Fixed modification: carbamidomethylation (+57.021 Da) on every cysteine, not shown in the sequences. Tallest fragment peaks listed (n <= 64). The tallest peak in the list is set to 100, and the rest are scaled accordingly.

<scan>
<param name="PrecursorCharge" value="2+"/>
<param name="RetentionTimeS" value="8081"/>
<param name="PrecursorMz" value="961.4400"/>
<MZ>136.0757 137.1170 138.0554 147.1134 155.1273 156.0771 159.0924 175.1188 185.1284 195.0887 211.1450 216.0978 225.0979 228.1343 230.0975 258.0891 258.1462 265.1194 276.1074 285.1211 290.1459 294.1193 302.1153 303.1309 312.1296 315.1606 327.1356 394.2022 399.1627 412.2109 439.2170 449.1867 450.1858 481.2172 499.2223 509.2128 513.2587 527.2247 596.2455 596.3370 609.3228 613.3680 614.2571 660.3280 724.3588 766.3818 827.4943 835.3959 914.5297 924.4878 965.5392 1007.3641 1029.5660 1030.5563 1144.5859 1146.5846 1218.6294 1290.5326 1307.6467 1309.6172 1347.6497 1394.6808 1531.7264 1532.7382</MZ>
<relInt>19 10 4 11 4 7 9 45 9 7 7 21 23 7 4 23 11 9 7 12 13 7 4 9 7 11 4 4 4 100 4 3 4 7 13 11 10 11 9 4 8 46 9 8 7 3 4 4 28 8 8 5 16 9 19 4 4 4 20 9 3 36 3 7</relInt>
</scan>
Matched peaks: 175.1188 y1 | 290.1459 y2 | 613.3680 y5 | 827.4943 y7 | 914.5297 y8 | 1029.5660 y9 | 1144.5859 y10 | 1307.6467 y11 | 1394.6808 y12 | 1531.7264 y13 | 766.3818 y13 2+ | 216.0978 b2 | 303.1309 b3 | 527.2247 b5 | 614.2571 b6 | 1007.3641 b9 | 596.3370 y5-NH3 | 285.1211 b3-H2O | 509.2128 b5-H2O | 596.2455 b6-H2O | 1290.5326 b12-H2O | 499.2223 a5 | 211.1450 internal LP | 225.0979 internal SH | 294.1193 internal SSH-H2O | 312.1296 internal SSH | 399.1627 internal SSHS | 136.0757 immonium Y | 1532.7382 y13 iso1
Possible sequences:
1) SQSSHSYDDSTLPLIDR picked at isotope +1: 90%
Mods: none
Share of listed intensity explained: 54%
Bond coverage: 12 of 16
Protein: Catenin delta-1 (CTNND1, O60716)
Protein positions: 859-875
Order taken from the database: S1-Q2, T11-L12, P13-I15

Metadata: The sample material stems from Homo sapiens. Digest: trypsin. The technique used to fragment the peptides was HCD.